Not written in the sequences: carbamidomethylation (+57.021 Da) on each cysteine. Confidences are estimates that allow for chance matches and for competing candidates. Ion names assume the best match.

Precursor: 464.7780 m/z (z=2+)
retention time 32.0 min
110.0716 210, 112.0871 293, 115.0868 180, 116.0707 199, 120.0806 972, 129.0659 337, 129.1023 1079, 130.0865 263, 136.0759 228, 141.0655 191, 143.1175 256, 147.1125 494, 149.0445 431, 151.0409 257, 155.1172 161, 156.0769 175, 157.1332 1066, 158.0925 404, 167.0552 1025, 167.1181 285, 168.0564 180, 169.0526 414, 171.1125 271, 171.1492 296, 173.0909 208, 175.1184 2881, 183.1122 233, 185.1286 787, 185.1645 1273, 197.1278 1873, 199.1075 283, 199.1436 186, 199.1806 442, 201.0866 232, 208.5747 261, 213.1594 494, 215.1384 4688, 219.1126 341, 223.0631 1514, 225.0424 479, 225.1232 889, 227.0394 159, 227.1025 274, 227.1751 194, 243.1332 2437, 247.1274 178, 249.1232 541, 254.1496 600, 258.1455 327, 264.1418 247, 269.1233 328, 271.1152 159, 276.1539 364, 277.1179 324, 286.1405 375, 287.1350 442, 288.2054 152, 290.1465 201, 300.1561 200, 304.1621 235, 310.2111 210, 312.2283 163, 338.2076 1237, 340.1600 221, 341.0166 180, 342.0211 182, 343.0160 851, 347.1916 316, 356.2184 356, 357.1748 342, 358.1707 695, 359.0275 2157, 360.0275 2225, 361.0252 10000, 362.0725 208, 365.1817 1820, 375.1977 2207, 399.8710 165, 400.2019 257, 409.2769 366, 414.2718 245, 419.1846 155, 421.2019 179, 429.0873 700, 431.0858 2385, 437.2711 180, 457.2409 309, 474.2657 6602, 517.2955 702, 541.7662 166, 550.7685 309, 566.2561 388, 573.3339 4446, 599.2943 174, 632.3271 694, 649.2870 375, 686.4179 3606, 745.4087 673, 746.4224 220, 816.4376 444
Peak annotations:
112.0871	Imm-R-NH3
158.0925	y1-NH3
175.1184	y1
215.1384	a2
225.1232	b2-H2O
243.1332	b2
287.1350	y2-NH3
300.1561	internal-VAE
304.1621	y2
312.2283	internal-LVV
338.2076	b3-H2O
356.2184	b3
358.1707	y3-NH3
375.1977	y3
437.2711	b4-H2O
457.2409	y4-NH3
474.2657	y4
573.3339	y5
686.4179	y6
Proposed peptide: ELLVVAER [very high, 99%]
Elemental formula: C41H73N11O13 | Mass error: +2.7 ppm | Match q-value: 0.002 | Precursor neutral mass: 927.541 Da | Stretches of unproven order: E1-L2

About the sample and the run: The sample was digested using trypsin. Run on Q Exactive, fragmented with HCD.